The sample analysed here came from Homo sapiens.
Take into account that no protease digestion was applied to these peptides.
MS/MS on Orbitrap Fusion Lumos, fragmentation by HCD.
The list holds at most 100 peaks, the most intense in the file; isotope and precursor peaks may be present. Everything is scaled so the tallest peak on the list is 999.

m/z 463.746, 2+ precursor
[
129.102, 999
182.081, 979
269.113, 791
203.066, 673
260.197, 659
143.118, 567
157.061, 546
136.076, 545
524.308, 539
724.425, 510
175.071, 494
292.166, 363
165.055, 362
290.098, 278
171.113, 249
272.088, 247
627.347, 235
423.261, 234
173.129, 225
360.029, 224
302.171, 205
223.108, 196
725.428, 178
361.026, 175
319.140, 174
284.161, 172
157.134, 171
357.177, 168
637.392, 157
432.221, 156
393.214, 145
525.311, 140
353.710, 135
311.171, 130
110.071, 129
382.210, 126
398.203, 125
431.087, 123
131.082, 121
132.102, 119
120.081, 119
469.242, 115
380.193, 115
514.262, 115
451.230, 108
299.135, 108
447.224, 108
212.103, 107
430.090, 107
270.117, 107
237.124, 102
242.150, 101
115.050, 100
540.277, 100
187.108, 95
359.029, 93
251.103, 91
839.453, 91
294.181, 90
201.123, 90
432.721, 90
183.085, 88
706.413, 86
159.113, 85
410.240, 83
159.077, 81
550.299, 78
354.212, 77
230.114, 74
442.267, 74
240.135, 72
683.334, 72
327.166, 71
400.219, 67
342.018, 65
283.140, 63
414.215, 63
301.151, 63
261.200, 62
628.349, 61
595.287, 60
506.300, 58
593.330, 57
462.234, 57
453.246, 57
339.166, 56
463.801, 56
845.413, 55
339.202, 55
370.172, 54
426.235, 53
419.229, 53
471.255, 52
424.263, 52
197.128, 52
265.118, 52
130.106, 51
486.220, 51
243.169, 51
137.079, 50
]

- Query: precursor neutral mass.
  925.477 Da, from (m/z − 1.00728) × 2.

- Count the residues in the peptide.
  Residue count: 8.

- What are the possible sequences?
  SDSLTYKL
Probability: 0.99

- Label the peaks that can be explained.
  y1 132.102
immonium Y 136.076
immonium Y iso1 137.079
a2 175.071
b2 203.066
y2-NH3 243.169
y2 260.197
y2 iso1 261.200
b3-H2O 272.088
int(SLT-H2O) 284.161
b3 290.098
int(SLT) 302.171
y6-H2O++ 353.710
y6-H2O++ iso1 354.212
int(TYK) 393.214
y3 423.261
y3 iso1 424.263
b5-H2O 486.220
y4-H2O 506.300
y4 524.308
y4 iso1 525.311
y5 637.392
y6-H2O 706.413
y6 724.425
y6 iso1 725.428
y7 839.453

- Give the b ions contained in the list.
  b2 and b3.

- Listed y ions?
  y1, y2, y3, y4, y5, y6 and y7.

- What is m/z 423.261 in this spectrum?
  m/z 423.261 is assigned as y3, that is, the last 3 residues (YKL), charge 1+.